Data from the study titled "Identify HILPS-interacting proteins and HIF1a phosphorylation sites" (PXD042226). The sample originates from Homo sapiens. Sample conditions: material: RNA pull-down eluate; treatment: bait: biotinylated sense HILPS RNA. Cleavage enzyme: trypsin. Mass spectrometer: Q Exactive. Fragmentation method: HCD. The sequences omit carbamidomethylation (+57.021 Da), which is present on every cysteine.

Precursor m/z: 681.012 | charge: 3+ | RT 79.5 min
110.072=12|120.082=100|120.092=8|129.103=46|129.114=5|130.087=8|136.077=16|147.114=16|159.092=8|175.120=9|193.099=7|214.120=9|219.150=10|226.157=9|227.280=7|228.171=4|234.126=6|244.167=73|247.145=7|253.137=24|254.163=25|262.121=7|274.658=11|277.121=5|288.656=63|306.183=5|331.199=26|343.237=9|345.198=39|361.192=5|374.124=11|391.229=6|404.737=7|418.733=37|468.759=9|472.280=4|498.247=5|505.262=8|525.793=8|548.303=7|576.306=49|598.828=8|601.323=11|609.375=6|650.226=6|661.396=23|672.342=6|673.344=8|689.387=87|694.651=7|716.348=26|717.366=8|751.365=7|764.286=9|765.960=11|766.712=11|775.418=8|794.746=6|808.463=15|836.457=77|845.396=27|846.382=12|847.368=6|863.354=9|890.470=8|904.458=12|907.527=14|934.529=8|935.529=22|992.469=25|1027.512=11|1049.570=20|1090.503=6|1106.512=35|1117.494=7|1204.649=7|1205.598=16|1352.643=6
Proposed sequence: RPHNAIFVNFEDEEVPK
Conf.: firm, 99%
Close rivals: -
Modified residues: none; Calculated monoisotopic mass: 2040.0065 Da; Intensity explained: 74%; Bonds covered: 14 of 16; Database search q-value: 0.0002; Neutral mass: 2040.014 Da
Ion assignments: 147.114 -> y_1 | 244.167 -> y_2 | 343.237 -> y_3 | 472.280 -> y_4 | 601.323 -> y_5 | 716.348 -> y_6 | 845.396 -> y_7 | 992.469 -> y_8 | 1106.512 -> y_9 | 1352.643 -> y_11 | 254.163 -> b_2 | 505.262 -> b_4 | 253.137 -> b_4^2 | 576.306 -> b_5 | 288.656 -> b_5^2 | 689.387 -> b_6 | 345.198 -> b_6^2 | 836.457 -> b_7 | 418.733 -> b_7^2 | 935.529 -> b_8 | 1049.570 -> b_9 | 598.828 -> b_10^2 | 129.103 -> y_1-H2O | 130.087 -> y_1-NH3 | 226.157 -> y_2-H2O | 129.114 -> a_1 | 661.396 -> a_6 | 808.463 -> a_7 | 907.527 -> a_8 | 214.120 -> internal VN | 219.150 -> internal FV-CO | 234.126 -> internal NF-CO | 247.145 -> internal FV | 262.121 -> internal NF | 277.121 -> internal FE | 361.192 -> internal FVN | 374.124 -> internal EDE | 110.072 -> immonium H | 120.082 -> immonium F